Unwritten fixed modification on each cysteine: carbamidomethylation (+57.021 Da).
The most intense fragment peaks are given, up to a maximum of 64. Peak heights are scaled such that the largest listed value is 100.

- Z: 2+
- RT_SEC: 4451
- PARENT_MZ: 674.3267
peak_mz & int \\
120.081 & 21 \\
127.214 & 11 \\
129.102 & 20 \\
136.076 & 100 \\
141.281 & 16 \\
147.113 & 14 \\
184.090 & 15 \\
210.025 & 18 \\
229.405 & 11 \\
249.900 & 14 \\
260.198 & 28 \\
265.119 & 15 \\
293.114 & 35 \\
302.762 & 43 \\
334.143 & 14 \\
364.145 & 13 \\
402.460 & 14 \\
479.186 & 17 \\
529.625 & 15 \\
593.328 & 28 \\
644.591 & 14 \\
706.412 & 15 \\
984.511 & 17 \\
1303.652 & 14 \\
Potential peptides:
- (+27.99)-TYADYLFADLK - 0.90
PTMs: formylation on the N-terminus | Molecular formula: C64H90N12O20 | Calculated mass: 1346.6394 Da | Bond coverage: 7 of 10 | Measured neutral mass: 1346.639 Da
Ion assignments: imm(Y) = 136.076; b2+ = 293.114; y2+ = 260.198; y5+ = 593.328; imm(F) = 120.081; y1-H2O+ = 129.102; y8+ = 984.511; b4+ = 479.186; y6+ = 706.412; a2+ = 265.119; internal FAD = 334.143; y1+ = 147.113; b3+ = 364.145

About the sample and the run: Enzyme: trypsin.